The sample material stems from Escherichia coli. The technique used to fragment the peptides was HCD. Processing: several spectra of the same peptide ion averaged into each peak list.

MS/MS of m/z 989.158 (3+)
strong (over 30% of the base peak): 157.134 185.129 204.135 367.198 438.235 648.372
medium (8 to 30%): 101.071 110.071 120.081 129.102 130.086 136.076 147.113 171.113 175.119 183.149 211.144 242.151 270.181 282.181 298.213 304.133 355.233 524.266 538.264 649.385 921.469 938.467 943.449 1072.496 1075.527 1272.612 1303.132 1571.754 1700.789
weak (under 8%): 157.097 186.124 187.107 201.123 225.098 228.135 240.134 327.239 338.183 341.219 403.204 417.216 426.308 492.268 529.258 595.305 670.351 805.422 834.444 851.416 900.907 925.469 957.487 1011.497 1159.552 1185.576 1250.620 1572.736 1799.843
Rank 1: AIIGVM(ox)VESHLVEGNQSLESGEPLAYGK with a sodium ion in place of a proton (+21.982 Da); the site is not settled
Reliability: high, 99%
Protein: Phospho-2-dehydro-3-deoxyheptonate aldolase, Phe-sensitive (aroG, P0AB91); Protein positions: 295-322; Species: Escherichia coli
Assigned peaks: 101.07 -> immonium Q; 110.07 -> immonium H; 129.10 -> y1-H2O; 130.09 -> y1-NH3; 136.08 -> immonium Y; 147.11 -> y1; 157.10 -> GV internal; 157.13 -> a2; 171.11 -> IG internal; 183.15 -> PL-CO internal; 185.13 -> b2; 186.12 -> y2-H2O; 187.11 -> y2-NH3; 201.12 -> SL internal; 204.14 -> y2; 211.14 -> PL internal; 225.10 -> SH internal; 270.18 -> IGV internal; 282.18 -> PLA internal; 298.21 -> b3; 304.13 -> GVM(ox) internal; 327.24 -> a4; 338.18 -> SHL internal; 355.23 -> b4; 367.20 -> y3; 403.20 -> GVM(ox)V internal; 417.22 -> IGVM(ox) internal; 438.24 -> y4; 648.37 -> y6; 649.39 -> y6 iso1; 834.44 -> y8; 921.47 -> y9; 1072.50 -> y10; 1159.55 -> b22 2+; 1185.58 -> y11; 1272.61 -> y12; 1700.79 -> y16; 1799.84 -> y17